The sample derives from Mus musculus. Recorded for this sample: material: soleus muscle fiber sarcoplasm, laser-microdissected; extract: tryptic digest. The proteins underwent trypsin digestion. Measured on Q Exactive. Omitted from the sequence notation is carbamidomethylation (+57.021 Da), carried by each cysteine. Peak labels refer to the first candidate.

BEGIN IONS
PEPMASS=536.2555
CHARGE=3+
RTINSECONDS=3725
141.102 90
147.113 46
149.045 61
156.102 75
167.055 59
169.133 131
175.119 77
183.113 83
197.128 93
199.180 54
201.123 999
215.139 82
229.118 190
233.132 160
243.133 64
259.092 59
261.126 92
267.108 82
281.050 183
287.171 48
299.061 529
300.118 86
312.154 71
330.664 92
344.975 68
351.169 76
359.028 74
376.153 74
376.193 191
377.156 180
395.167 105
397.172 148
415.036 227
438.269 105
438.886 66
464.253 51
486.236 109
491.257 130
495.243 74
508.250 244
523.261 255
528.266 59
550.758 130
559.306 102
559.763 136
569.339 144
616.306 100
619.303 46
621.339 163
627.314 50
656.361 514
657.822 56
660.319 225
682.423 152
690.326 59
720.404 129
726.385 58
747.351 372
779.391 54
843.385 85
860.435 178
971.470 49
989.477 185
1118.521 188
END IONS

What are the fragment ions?
175.119 y1 +R, 376.193 y3 +SN, 523.261 y4 +F, 660.319 y5 +H, 330.664 y5(2+), 747.351 y6 +S, 860.435 y7 +L, 989.477 y8 +E, 495.243 y8(2+), 1118.521 y9 +E, 559.763 y9(2+), 616.306 y10(2+) +I, 229.118 b2 +DI, 376.153 b3 +M[Oxidation], 971.470 y8-H2O, 486.236 y8-H2O(2+), 550.758 y9-H2O(2+), 312.154 b3-CH4SO, 201.123 a2, 215.139 int(IE-CO), 233.132 int(IM[Oxidation]-CO), 243.133 int(IE), 259.092 int(EE), 261.126 int(IM[Oxidation])

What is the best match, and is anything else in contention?
DIM[Oxidation]IEELSHFSNR
Est. probability: 99%
Not ruled out: nothing close
Further peaks fit a co-eluting peptide: HEQILVLDPPSDLK, charge 3, m/z 535.30; its peaks: 147.113 y1, 267.108 b2, 395.167 b3, 508.250 b4, 559.306 y5, 621.339 b5, 656.361 y6, 720.404 b6